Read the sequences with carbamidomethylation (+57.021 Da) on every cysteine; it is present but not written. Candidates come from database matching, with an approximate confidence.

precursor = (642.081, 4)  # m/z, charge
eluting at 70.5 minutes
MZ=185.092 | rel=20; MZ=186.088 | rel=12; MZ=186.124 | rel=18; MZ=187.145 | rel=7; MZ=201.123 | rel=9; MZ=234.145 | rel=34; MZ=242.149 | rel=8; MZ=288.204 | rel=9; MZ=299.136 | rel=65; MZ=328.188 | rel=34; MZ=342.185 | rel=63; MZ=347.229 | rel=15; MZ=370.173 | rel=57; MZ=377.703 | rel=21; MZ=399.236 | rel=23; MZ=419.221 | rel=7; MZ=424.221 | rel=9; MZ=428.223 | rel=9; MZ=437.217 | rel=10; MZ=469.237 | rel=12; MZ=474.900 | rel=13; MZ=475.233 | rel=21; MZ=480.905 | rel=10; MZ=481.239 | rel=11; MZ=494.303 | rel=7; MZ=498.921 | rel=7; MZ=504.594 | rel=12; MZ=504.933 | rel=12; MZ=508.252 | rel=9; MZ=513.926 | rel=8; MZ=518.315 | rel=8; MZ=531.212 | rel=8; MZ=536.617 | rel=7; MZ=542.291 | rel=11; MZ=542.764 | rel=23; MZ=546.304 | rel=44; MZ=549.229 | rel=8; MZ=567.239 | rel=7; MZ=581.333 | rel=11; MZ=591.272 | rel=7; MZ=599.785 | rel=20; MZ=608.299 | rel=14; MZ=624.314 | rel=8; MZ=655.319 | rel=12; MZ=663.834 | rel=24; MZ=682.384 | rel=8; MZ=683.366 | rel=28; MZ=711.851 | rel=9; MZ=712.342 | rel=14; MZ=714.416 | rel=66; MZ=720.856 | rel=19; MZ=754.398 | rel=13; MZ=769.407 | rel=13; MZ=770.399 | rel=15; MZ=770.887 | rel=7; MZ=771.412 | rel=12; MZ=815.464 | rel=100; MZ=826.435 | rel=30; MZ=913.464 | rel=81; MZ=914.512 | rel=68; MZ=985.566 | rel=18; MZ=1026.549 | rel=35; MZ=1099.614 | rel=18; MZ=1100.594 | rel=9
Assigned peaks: 201.123 [int LS] | 234.145 [y2] | 342.185 [b5++] | 347.229 [y3] | 377.703 [b6++] | 399.236 [b3] | 419.221 [b7-H2O++] | 428.223 [b7++] | 480.905 [b12+++] | 481.239 [b12+++ M+1] | 494.303 [y4] | 513.926 [b13+++] | 542.764 [b9++] | 546.304 [b4] | 581.333 [y5] | 591.272 [b10-NH3++] | 599.785 [b10++] | 655.319 [b11-NH3++] | 663.834 [b11++] | 682.384 [y6] | 683.366 [b5] | 711.851 [b12-H2O++] | 712.342 [b12-NH3++] | 720.856 [b12++] | 754.398 [b6] | 769.407 [y7] | 770.399 [b13++] | 826.435 [y8] | 913.464 [y9] | 1026.549 [y10]
Potential peptides:
#1 RLEFHATNDNKNVLSGSTSFISK (confidence 0.99)
Elemental formula: C111H177N33O37
Theoretical neutral mass: 2564.2983 Da
Matched intensity: 47%
Cleavages seen: 18 of 22
Neutral mass: 2564.295 Da
Order taken from the database: R1-E3, N8-D9, S22-K23

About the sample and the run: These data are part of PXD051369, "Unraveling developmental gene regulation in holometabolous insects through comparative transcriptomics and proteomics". Organism(s): Bombyx mori. Experimental condition: material: whole animal; time: egg, freshly laid (white); stage: egg. The protease here was trypsin. Instrument: Orbitrap Exploris 480 (fragmentation by HCD).